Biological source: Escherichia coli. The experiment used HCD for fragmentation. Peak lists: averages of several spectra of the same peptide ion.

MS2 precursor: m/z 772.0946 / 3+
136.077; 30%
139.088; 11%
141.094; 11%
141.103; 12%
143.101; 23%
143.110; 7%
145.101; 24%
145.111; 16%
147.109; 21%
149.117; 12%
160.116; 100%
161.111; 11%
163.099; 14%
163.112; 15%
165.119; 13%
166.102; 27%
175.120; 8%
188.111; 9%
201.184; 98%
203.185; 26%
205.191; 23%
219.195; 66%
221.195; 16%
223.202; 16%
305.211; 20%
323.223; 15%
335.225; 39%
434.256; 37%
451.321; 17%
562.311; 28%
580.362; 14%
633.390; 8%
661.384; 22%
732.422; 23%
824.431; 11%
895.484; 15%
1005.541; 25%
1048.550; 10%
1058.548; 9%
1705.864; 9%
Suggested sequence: [iTRAQ8plex]-EQVAYYK[iTRAQ8plex]EDEK[iTRAQ8plex]
Confidence: 99%
Mods: an iTRAQ 8-plex tag on the N-terminus, an iTRAQ 8-plex tag on K7 and an iTRAQ 8-plex tag on K11 | Molecular formula: C83[13C]21H164N23[15N]3O32 | Calculated monoisotopic mass: 2313.2621 Da | Backbone bonds with an ion: 9 of 10 | Source protein: Pyruvate dehydrogenase E1 component (aceE, P0AFG8) | Location: 552-562 | Organism: Escherichia coli | Residues the ladder does not order: E8-D9
Explained peaks: y1 (451.321); y2 (580.362); y4 (824.431); b1 (434.256); b2 (562.311); b3 (661.384); b4 (732.422); b5 (895.484); b6 (1058.548); a3 (633.390); immonium Y (136.077); whole tag (305.211)